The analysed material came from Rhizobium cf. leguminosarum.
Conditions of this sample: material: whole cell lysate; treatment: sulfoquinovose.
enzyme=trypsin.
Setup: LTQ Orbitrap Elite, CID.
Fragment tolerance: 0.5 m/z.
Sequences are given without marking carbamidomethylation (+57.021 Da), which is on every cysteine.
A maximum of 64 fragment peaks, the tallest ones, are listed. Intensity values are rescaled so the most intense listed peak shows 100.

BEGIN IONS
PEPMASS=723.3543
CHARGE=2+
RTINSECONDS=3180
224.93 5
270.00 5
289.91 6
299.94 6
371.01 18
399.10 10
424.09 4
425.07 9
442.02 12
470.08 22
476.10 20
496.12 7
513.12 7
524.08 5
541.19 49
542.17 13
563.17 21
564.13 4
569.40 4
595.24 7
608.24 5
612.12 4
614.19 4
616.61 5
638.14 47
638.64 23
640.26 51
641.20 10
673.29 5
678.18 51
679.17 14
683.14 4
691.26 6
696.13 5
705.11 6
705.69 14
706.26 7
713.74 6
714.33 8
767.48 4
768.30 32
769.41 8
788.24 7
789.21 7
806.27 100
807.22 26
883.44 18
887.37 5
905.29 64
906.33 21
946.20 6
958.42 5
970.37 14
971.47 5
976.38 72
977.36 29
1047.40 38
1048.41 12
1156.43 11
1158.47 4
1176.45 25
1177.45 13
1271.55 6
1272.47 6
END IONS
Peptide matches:
- VAVEAAVQDSWDR, probability 99%
Formula: C62H96N18O22; Explained intensity: 82%; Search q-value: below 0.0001
Annotated peaks: [(806.27, "y6"), (976.38, "y8"), (905.29, "y7"), (640.26, "b7"), (678.18, "y5"), (541.19, "b6"), (638.14, "y11 2+"), (1047.40, "y9"), (768.30, "b8"), (977.36, "y8 13C"), (807.22, "y6 13C"), (1176.45, "y10"), (470.08, "b5"), (563.17, "y4"), (906.33, "y7 13C"), (476.10, "y3"), (883.44, "b9"), (679.17, "y5 13C"), (970.37, "b10"), (542.17, "b6 13C"), (1177.45, "y10 13C"), (1048.41, "y9 13C"), (1156.43, "b11"), (641.20, "b7 13C"), (399.10, "b4"), (714.33, "p-H2O 2+"), (769.41, "b8 13C"), (788.24, "y6-H2O"), (513.12, "a6"), (289.91, "y2"), (1271.55, "b12"), (887.37, "y7-H2O"), (270.00, "b3"), (971.47, "b10 13C"), (958.42, "y8-H2O"), (1158.47, "y10-H2O"), (564.13, "y4 13C")]